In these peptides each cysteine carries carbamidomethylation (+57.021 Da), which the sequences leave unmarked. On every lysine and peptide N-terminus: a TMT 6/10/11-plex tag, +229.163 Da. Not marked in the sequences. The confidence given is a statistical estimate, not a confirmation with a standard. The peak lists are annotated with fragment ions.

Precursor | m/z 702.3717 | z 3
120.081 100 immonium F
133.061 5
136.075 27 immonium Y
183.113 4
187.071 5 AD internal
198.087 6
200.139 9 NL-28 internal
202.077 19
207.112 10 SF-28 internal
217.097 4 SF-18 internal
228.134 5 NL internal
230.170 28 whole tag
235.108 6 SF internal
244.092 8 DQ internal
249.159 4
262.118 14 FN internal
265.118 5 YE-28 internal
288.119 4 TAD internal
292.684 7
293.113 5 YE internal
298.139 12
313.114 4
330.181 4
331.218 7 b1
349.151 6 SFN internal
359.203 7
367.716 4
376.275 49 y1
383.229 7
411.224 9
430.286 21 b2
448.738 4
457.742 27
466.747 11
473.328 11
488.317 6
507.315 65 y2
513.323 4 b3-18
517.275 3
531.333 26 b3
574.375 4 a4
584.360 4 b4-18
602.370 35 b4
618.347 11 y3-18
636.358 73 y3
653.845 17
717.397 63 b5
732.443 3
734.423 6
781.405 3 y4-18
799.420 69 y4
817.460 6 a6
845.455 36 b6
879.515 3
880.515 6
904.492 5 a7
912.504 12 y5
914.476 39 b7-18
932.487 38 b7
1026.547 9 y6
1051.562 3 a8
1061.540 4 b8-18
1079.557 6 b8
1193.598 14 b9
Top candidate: TVTADQSFNLYEMK, near certain, 99%
PTMs: only the fixed ones; Error: +0.8 ppm; Cleavages seen: 13 of 13; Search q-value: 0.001; Observed mass: 2104.093 Da; Residues whose order the peaks leave open: none

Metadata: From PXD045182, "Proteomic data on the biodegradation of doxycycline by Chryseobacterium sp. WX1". In terms of species, the sample is from Chryseobacterium sp. P567. Experimental condition: strain: WX1; material: cells; time: 24 h; medium: doxycycline degradation medium. Proteins were cut into peptides with trypsin. Spectra from Orbitrap Exploris 480, fragmentation method HCD.